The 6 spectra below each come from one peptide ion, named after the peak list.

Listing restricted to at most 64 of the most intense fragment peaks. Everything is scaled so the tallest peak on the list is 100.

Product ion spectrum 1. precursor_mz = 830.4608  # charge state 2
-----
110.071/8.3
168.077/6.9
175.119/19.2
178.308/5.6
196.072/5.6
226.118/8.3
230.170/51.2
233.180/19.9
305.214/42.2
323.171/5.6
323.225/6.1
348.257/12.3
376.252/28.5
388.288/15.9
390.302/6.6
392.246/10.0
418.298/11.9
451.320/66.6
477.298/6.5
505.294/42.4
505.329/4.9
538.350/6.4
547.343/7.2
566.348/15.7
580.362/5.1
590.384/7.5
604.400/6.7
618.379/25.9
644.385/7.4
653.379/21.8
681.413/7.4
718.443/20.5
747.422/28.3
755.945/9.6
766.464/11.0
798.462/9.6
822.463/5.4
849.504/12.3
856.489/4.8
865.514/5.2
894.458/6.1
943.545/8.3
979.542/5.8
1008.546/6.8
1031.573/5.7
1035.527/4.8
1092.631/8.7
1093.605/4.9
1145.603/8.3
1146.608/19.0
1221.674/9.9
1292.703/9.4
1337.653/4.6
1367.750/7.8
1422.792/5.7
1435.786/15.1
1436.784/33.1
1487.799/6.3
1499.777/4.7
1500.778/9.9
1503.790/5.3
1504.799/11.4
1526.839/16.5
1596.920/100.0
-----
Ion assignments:
- y1+ +K(tmtpro), 451.320
- y2+ +D, 566.348
- y3+ +S, 653.379
- y4+ +L, 766.464
- b1+ +(tmtpro)-A, 376.252
- b2+ +E, 505.294
- b3+ +L, 618.379
- b4+ +E, 747.422
- b5+ +M(ox), 894.458
- y5-CH4SO+, 849.504
- b6-CH4SO+, 943.545
- b8-CH4SO+, 1145.603
- a1+, 348.257
- a2+, 477.298
- a3+, 590.384
- p-CH4SO++, 798.462
- intact tag, 305.214
Ranked matches:
- (tmtpro)-AELEM(ox)LSDK(tmtpro) (prob. 99%)
Modified residues: a TMTpro tag on the N-terminus, oxidation on M5 and a TMTpro tag on K9
Precursor mass error: +1.5 ppm
From protein: Utrophin (Utrn, E9Q6R7)
Location: 2142-2150

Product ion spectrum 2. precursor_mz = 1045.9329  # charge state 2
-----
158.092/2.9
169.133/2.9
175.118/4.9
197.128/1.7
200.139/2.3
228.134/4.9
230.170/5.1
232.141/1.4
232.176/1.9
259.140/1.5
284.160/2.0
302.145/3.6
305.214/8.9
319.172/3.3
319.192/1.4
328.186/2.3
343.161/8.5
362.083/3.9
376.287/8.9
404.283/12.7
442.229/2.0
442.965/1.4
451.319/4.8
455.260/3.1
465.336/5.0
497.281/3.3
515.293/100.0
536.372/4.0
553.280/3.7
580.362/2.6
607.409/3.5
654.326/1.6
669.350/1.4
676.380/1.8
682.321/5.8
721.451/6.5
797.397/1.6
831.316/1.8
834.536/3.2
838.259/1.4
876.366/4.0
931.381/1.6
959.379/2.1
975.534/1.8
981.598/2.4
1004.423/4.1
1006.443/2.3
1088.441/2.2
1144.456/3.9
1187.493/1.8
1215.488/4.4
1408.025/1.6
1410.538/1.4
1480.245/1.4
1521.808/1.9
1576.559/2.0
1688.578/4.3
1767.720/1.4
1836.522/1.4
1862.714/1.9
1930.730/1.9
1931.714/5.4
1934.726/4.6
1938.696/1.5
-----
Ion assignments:
- y1+ +R, 175.118
- y2+ +G, 232.141
- y3+ +S, 319.172
- y5+ +PV, 515.293
- y8+ +PC[+45.9877]D, 876.366
- y10+ +GA, 1004.423
- b1+ +[+304.2071]-V, 404.283
- b2+ +C[+45.9877], 553.280
- b3+ +E, 682.321
- b4+ +C[+45.9877], 831.316
- b5+ +Q, 959.379
- b7+ +QG, 1144.456
- b8+ +A, 1215.488
- b11+ +PC[+45.9877]D, 1576.559
- y1-NH3+, 158.092
- y3-NH3+, 302.145
- y5-H2O+, 497.281
- a1+, 376.287
- a3+, 654.326
- a5+, 931.381
- a8+, 1187.493
- PV-CO internal, 169.133
- PV internal, 197.128
- PVS internal, 284.160
- PC[+45.9877]D internal, 362.083
- intact tag, 305.214
Ranked matches:
- [+304.2071]-VC[+45.9877]EC[+45.9877]QQGAPC[+45.9877]DPVSGR (prob. 90%)
From protein: Multiple epidermal growth factor-like domains protein 6 (Megf6, Q80V70)
Location: 1435-1450

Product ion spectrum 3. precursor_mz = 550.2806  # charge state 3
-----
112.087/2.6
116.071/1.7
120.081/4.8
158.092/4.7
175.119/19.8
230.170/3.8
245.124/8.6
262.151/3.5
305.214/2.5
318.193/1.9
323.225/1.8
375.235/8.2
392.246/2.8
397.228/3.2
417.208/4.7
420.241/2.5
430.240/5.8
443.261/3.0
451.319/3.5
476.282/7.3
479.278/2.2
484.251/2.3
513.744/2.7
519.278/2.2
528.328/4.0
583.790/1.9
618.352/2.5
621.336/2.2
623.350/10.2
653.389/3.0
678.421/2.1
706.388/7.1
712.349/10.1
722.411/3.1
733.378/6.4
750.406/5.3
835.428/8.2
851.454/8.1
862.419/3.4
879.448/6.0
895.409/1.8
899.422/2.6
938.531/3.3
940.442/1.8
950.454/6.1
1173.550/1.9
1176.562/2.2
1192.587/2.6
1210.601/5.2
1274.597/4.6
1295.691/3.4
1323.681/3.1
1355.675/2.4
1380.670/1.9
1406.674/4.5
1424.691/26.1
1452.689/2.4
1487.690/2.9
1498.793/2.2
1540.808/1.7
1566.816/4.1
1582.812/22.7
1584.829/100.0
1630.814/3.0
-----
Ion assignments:
- y1+ +R, 175.119
- y2+ +S, 262.151
- y3+ +L, 375.235
- y4+ +T, 476.282
- y5+ +F, 623.350
- y7+ +EM(ox), 899.422
- b1+ +(tmtpro)-S, 392.246
- b2+ +S, 479.278
- b3++ +R, 318.193
- b4+ +D, 750.406
- b5+ +E, 879.448
- b6++ +M(ox), 513.744
- b7+ +F, 1173.550
- b8+ +T, 1274.597
- y1-NH3+, 158.092
- y2-NH3+, 245.124
- y6-CH4SO+, 706.388
- y7-CH4SO+, 835.428
- y8-CH4SO+, 950.454
- b3-NH3+, 618.352
- b4-NH3+, 733.378
- b5-NH3+, 862.419
- b8-CH4SO+, 1210.601
- b9-CH4SO+, 1323.681
- a4+, 722.411
- a5+, 851.454
- imm. R-NH3, 112.087
- imm. F, 120.081
- intact tag, 305.214
Ranked matches:
- (tmtpro)-SSRDEM(ox)FTLSR (prob. 99%)
Modified residues: a TMTpro tag on the N-terminus and oxidation on M6
Precursor mass error: -0.7 ppm
From protein: Myosin-14 (Myh14, Q6URW6)
Location: 1687-1697

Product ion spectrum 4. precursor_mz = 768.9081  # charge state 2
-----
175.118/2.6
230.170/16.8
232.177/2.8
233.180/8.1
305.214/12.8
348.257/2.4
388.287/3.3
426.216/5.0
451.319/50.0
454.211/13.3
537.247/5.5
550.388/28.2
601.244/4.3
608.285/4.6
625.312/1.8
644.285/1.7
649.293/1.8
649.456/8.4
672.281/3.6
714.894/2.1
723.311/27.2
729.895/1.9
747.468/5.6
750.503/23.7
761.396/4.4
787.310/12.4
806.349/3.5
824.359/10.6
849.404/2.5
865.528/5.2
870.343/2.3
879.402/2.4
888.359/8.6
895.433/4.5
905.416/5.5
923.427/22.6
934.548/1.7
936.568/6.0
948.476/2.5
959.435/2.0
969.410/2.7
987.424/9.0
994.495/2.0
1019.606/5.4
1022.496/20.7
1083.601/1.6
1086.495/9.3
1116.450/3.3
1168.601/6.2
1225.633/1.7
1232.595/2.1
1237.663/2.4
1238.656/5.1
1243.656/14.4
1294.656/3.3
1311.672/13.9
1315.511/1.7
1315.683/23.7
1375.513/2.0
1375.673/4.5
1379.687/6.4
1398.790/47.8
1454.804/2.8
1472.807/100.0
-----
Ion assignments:
- y1+ +K[+304.2071], 451.319
- y2+ +V, 550.388
- y3+ +V, 649.456
- y4+ +T, 750.503
- y5+ +D, 865.528
- y6+ +A, 936.568
- y7+ +M[+15.9949], 1083.601
- b1+ +[+304.2071]-C[+45.9877], 454.211
- b2+ +M[+15.9949], 601.244
- b3+ +A, 672.281
- b4+ +D, 787.310
- b5+ +T, 888.359
- b6+ +V, 987.424
- b7+ +V, 1086.495
- y7-CH4SO+, 1019.606
- b2-CH4SO+, 537.247
- b3-CH4SO+, 608.285
- b4-CH4SO+, 723.311
- b5-CH4SO+, 824.359
- b5-H2O+, 870.343
- b6-CH4SO+, 923.427
- b6-H2O+, 969.410
- b7-CH4SO+, 1022.496
- a1+, 426.216
- a3+, 644.285
- a6+, 959.435
- intact tag, 305.214
Ranked matches:
- [+304.2071]-C[+45.9877]M[+15.9949]ADTVVK[+304.2071] (prob. 90%)
From protein: MICOS complex subunit Mic10 (Micos10, Q7TNS2)
Location: 13-20

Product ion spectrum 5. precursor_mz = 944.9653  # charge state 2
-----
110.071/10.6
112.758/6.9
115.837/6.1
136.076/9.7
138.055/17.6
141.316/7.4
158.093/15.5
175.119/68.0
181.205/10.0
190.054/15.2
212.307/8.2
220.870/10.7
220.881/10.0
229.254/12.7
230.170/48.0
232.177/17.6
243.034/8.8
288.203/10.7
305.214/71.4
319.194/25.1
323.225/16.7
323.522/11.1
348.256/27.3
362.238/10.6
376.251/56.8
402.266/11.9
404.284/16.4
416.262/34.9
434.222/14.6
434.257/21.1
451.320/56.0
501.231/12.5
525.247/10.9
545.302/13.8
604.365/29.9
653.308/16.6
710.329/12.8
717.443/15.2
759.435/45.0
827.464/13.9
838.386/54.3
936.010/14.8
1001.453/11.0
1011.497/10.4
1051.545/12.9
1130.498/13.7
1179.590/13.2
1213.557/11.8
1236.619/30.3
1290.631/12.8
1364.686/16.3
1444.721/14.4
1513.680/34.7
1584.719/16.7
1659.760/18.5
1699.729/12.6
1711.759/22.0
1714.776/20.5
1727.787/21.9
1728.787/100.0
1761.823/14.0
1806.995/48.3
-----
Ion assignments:
- y1+ +R, 175.119
- y2+ +L, 288.203
- y3+ +Q, 416.262
- y4+ +E, 545.302
- y6+ +TI, 759.435
- y8+ +YE, 1051.545
- y9+ +Q, 1179.590
- y10+ +G, 1236.619
- y11+ +Q, 1364.686
- y12+ +C[+45.9877], 1513.680
- b1+ +[+304.2071]-A, 376.251
- b2+ +C[+45.9877], 525.247
- b3+ +Q, 653.308
- b4+ +G, 710.329
- b5+ +Q, 838.386
- b6+ +Y, 1001.453
- b7+ +E, 1130.498
- y1-NH3+, 158.093
- b11-NH3+, 1584.719
- a1+, 348.256
- imm. Y, 136.076
- intact tag, 305.214
Ranked matches:
- [+304.2071]-AC[+45.9877]QGQYETIEQLR (prob. 90%)
From protein: TBC1 domain family member 10A (Tbc1d10a, P58802)
Location: 323-335

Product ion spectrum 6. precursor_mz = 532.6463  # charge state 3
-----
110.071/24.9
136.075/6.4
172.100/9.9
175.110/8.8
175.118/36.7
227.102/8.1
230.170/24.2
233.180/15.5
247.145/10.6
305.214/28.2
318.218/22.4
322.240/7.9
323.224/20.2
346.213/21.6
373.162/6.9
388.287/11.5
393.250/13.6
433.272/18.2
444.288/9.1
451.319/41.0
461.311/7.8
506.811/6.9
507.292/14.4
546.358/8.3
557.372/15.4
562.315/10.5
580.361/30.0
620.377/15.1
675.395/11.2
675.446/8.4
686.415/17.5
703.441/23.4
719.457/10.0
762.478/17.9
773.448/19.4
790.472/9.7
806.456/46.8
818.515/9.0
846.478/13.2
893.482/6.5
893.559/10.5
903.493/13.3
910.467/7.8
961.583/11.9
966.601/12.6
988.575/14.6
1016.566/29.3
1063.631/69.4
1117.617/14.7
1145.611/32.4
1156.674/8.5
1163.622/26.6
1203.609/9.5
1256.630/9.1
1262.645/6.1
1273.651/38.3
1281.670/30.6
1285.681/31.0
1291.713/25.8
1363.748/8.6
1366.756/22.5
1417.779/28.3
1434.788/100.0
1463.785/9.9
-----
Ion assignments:
- y1+ +K(tmtpro), 451.319
- y2+ +E, 580.361
- y4+ +PE, 806.456
- y5+ +S, 893.482
- b1+ +(tmtpro)-R, 461.311
- b3+ +IE, 703.441
- b4+ +S, 790.472
- b6+ +PE, 1016.566
- b7+ +E, 1145.611
- b2-NH3+, 557.372
- b3-NH3+, 686.415
- b4-NH3+, 773.448
- a3+, 675.446
- a4+, 762.478
- a6+, 988.575
- a7+, 1117.617
- intact tag, 305.214
Ranked matches:
- (tmtpro)-RIESPEEK(tmtpro) (prob. 95%)
Modified residues: a TMTpro tag on the N-terminus and a TMTpro tag on K8
Precursor mass error: -0.3 ppm
From protein: Coagulation factor V (F5, O88783)
Location: 1752-1759

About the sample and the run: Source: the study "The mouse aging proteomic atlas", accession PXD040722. Species of origin: Mus musculus. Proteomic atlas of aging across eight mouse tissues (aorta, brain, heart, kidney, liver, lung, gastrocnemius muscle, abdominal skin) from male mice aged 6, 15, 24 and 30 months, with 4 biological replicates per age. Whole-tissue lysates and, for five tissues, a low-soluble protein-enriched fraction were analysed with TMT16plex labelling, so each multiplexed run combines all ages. The proteins had been digested by trypsin. Spectra were acquired on Orbitrap Fusion Lumos.